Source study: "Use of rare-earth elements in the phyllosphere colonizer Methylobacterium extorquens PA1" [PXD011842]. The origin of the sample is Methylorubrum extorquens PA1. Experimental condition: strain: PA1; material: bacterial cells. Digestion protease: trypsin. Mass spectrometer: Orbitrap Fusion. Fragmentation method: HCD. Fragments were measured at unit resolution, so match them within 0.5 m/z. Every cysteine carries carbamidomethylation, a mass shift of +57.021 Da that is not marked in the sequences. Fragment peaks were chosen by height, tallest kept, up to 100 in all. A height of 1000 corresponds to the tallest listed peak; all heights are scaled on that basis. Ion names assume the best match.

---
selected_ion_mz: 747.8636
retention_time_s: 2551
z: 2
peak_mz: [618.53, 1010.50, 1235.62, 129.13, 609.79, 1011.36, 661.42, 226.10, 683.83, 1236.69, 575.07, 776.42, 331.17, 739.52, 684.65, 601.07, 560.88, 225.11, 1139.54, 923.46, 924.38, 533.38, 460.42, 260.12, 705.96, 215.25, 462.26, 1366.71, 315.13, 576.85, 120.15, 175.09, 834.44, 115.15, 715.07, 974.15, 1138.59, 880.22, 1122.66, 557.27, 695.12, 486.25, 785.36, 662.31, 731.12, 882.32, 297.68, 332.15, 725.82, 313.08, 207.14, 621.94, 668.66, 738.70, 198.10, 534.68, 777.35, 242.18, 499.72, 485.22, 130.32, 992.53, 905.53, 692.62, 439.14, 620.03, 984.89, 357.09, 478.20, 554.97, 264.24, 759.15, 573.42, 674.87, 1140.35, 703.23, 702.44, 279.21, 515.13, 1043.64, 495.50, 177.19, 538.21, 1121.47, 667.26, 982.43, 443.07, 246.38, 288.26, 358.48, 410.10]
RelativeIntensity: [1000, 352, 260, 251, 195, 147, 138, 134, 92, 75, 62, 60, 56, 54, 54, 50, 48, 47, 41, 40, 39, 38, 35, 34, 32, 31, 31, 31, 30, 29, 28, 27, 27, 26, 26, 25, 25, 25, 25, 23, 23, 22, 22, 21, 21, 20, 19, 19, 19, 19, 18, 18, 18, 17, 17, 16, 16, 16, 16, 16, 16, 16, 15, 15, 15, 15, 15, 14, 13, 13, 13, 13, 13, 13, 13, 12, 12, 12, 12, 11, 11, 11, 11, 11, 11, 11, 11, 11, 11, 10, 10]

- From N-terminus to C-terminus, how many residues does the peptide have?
  13 residues in total.

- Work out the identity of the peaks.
  175.09 y(1); 462.26 y(4); 533.38 y(5); 661.42 y(6); 776.42 y(7); 923.46 y(8); 1010.50 y(9); 1138.59 y(10); 1235.62 y(11); 618.53 y(11)²⁺; 1366.71 y(12); 683.83 y(12)²⁺; 260.12 b(2); 834.44 b(7); 120.15 imm(F); 662.31 y(6) isotope; 777.35 y(7) isotope; 1011.36 y(9) isotope; 1236.69 y(11) isotope

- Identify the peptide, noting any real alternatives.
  {"KMPQSFDQAMGVR": "99%"}

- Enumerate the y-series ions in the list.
  y1, y4, y5, y6, y7, y8, y9, y10, y11 and y12.

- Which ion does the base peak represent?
  Ion y(11)²⁺ is the peak at m/z 618.53: the last 11 residues (PQSFDQAMGVR), charge 2+.